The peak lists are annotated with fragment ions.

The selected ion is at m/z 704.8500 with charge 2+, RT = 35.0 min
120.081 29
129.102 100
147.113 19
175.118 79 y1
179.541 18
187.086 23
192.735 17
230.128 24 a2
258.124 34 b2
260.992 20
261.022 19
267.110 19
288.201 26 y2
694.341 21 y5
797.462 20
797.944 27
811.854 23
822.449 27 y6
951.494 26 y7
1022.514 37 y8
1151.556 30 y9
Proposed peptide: AWEAEKYNEIR
Estimated confidence: very high
Molecular formula: C63H93N17O20
Theoretical neutral mass: 1407.6783 Da
Cleavages seen: 7 of 10
Protein match: Myomegalin (PDE4DIP, Q5VU43)
Protein positions: 420-430
Precursor neutral mass: 1407.685 Da
Order taken from the database: A1-W2, Y7-E9

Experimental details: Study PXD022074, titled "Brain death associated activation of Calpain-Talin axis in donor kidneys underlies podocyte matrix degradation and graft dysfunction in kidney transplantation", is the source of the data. The specimen is from Homo sapiens. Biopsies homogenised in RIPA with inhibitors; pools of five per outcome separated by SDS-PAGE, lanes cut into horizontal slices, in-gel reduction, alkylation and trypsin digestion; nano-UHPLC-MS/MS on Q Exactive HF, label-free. Conditions of this sample: run type: fraction series; material: kidney cortex biopsy, pooled; fraction: gel slice 06. Proteins were subjected to digestion with trypsin. Spectrometer: Q Exactive HF.